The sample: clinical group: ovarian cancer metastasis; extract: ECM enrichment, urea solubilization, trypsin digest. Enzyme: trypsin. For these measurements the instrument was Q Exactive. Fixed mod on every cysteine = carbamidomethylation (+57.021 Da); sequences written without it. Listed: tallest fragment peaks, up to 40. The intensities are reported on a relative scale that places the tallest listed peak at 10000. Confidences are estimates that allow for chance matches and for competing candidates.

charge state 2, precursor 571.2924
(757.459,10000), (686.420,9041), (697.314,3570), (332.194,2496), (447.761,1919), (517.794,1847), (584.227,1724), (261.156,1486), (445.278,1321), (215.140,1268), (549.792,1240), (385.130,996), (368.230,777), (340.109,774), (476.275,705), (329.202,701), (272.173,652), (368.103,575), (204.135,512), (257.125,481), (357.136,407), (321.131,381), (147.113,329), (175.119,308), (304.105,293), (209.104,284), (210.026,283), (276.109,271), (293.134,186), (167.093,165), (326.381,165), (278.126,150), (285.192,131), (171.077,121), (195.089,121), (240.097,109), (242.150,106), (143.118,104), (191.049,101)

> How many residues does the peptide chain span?
12 amino acid residues.

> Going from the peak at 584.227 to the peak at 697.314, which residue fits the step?
Between the peaks lies a gap of 113.087, matching leucine or isoleucine (L/I), for which the residue mass is 113.084.

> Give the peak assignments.
y1+ 147.11 | y2+ 204.14 | y3+ 261.16 | y4+ 332.19 | y5+ 445.28 | y8+ 686.42 | y9+ 757.46 | y10++ 447.76 | y11++ 476.28 | b1+ 191.05 | b3+ 385.13 | b6+ 584.23 | b7+ 697.31 | b3-CH4SO+ 321.13 | a3+ 357.14 | int. GH-CO 167.09 | int. GH 195.09 | int. HA 209.10 | int. GAI 242.15

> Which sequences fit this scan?
[+43.0058]-M[+15.9949]GHAGAIIAGGK
Assignment confidence: 90%
Next best: none found

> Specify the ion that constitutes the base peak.
For m/z 757.459, the assignment is y9+: the last 9 residues (AGAIIAGGK), charge 1+.

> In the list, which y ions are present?
y1, y2, y3, y4, y5, y8, y9, y10 and y11.

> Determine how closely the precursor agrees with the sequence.
Calculated m/z 571.2928 implies an error of -0.6 ppm.

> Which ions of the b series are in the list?
b1, b3, b6 and b7.